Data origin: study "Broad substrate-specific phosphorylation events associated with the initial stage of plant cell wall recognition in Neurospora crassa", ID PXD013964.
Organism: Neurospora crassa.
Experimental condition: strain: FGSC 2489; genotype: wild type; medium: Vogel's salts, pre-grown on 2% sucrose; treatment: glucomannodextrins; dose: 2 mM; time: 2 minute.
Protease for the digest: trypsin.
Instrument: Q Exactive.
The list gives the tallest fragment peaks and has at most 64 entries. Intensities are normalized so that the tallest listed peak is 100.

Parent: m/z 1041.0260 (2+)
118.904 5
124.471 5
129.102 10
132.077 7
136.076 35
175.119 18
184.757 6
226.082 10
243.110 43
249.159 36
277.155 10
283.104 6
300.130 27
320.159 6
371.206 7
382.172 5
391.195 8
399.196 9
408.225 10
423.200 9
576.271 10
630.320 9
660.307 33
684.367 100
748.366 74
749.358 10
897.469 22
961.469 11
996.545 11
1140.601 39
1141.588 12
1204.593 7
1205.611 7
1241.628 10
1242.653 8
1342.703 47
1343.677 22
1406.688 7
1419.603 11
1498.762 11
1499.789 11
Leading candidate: YINQGVTTGSVNVPEVTM(ox)R - 99%
Calculated monoisotopic mass: 2080.0259 Da; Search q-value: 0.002; Species: Neurospora crassa; Order not fixed by the main ion series: Y1-I2, Q4-G5, G9-V11, N12-V13, P14-V16, T17-M18
Identified fragments:
m/z 136.076: immonium Y
m/z 175.119: y1
m/z 249.159: a2
m/z 277.155: b2
m/z 300.130: internal NQG
m/z 391.195: b3
m/z 399.196: internal NQGV
m/z 423.200: y3
m/z 576.271: b5
m/z 684.367: y6-CH4SO
m/z 748.366: y6
m/z 897.469: y8-CH4SO
m/z 961.469: y8
m/z 996.545: y9-CH4SO
m/z 1140.601: y11-CH4SO
m/z 1204.593: y11
m/z 1406.688: y13